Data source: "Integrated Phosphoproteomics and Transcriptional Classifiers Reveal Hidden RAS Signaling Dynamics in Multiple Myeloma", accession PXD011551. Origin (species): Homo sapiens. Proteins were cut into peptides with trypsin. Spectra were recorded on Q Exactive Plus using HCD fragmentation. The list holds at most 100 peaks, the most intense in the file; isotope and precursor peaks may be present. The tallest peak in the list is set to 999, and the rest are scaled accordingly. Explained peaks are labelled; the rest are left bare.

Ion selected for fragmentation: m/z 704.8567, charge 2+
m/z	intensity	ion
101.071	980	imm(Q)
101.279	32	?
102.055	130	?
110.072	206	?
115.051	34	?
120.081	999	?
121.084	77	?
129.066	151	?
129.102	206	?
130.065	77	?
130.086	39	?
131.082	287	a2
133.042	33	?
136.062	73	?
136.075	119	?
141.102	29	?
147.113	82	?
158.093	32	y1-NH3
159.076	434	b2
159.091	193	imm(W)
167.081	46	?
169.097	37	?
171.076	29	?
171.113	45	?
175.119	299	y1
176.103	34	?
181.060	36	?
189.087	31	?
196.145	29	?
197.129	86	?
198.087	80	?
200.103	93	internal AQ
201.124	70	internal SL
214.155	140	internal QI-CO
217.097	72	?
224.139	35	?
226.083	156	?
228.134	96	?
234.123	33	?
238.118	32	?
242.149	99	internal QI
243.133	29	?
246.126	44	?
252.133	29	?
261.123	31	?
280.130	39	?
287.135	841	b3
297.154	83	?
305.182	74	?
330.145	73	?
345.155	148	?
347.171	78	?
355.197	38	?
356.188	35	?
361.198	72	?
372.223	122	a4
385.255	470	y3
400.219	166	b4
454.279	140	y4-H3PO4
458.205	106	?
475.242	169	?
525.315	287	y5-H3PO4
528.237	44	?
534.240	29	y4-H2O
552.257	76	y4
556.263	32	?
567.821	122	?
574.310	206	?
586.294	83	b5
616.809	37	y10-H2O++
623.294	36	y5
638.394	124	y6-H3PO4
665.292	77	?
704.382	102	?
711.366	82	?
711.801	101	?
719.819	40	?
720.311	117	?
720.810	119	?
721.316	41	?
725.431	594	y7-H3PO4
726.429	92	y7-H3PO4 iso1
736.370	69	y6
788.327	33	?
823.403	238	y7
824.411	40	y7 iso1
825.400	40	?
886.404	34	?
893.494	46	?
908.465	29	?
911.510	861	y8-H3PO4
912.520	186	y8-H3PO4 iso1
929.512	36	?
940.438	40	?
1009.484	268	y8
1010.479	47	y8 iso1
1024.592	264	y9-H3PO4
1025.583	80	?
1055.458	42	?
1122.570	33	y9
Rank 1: SAQIWSLAS[Phospho]PLR
Probability: 0.99
Mods: phosphorylation on S9 | Molecular formula: C60H98N17O20P | Bond coverage: 9 of 11 | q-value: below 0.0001 | Taxon: Homo sapiens | Precursor neutral mass: 1407.699 Da | Order taken from the database: S1-A2, P10-L11